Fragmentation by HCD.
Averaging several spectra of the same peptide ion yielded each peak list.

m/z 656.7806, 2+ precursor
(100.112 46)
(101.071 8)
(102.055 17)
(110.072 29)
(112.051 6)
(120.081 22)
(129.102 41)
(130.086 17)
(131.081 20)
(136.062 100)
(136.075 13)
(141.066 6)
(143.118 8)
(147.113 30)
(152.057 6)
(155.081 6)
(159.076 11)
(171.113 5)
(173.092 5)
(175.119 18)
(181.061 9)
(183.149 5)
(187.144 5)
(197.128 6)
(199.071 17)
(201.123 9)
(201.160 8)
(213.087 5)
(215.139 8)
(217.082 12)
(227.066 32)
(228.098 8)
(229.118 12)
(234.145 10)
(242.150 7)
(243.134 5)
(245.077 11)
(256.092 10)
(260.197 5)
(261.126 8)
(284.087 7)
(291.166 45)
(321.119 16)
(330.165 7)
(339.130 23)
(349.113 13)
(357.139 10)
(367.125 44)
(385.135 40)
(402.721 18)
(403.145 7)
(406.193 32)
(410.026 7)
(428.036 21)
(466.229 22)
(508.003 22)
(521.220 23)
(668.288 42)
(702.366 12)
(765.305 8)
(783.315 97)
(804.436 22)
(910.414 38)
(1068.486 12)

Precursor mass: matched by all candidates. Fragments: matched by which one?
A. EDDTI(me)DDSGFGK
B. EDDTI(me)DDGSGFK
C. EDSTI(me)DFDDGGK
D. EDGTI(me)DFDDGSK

The answer is D.

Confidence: 99%
Assignments: 102.055 is a(1); 120.081 is immonium F; 129.102 is y(1)-18; 130.086 is y(1)-17; 131.081 is GT-28 internal; 141.066 is GT-18 internal; 147.113 is y(1); 159.076 is GT internal; 215.139 is I(me)D-28 internal; 217.082 is a(2); 227.066 is b(2)-18; 234.145 is y(2); 243.134 is I(me)D internal; 245.077 is b(2); 284.087 is b(3)-18; 291.166 is y(3); 385.135 is b(4)-18; 403.145 is b(4); 406.193 is y(4); 521.220 is y(5); 668.288 is y(6); 765.305 is y(7)-18; 783.315 is y(7); 910.414 is y(8); 1068.486 is y(10)